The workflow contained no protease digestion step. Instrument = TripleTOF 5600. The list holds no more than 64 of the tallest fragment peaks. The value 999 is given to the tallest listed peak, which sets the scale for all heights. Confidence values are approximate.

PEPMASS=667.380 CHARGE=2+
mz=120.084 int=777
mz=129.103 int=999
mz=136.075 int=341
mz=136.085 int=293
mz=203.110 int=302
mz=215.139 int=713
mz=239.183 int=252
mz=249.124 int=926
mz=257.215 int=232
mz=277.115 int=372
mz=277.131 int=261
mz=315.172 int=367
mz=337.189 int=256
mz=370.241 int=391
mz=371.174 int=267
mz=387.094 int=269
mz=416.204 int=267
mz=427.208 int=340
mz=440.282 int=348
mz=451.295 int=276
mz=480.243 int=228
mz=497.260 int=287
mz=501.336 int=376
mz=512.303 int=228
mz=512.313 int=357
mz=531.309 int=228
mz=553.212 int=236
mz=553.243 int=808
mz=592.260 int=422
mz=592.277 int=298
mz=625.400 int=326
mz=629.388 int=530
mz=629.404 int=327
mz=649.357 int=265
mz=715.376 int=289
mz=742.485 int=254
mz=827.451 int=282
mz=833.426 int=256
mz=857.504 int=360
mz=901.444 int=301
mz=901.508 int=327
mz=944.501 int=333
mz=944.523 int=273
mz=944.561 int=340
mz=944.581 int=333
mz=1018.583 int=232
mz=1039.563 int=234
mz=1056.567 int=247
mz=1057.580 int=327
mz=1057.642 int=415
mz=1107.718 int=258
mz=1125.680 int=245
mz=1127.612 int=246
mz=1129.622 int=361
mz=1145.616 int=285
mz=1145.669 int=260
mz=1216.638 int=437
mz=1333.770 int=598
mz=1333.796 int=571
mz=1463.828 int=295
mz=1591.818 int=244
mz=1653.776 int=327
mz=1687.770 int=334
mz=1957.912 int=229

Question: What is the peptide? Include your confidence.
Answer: FEISDIGAKIAAV, probability 99%

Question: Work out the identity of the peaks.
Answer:
  501.336 y5
  629.404 y7
  742.485 y8
  857.504 y9
  944.523 y10
  1057.642 y11
  277.115 b2
  592.260 b5
  1145.616 b11
  1216.638 b12
  1056.567 b10-H2O
  1127.612 b11-H2O
  249.124 a2
  370.241 int(IGAK)

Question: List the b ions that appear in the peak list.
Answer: b2, b5, b11 and b12.

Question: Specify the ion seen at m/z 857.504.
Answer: The peak at m/z 857.504 is assigned to y9, which represents the last 9 residues (DIGAKIAAV), charge 1+.

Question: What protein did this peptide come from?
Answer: Cochlin (COCH, O43405), residues 397 to 409.

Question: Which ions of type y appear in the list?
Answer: y5, y7, y8, y9, y10 and y11.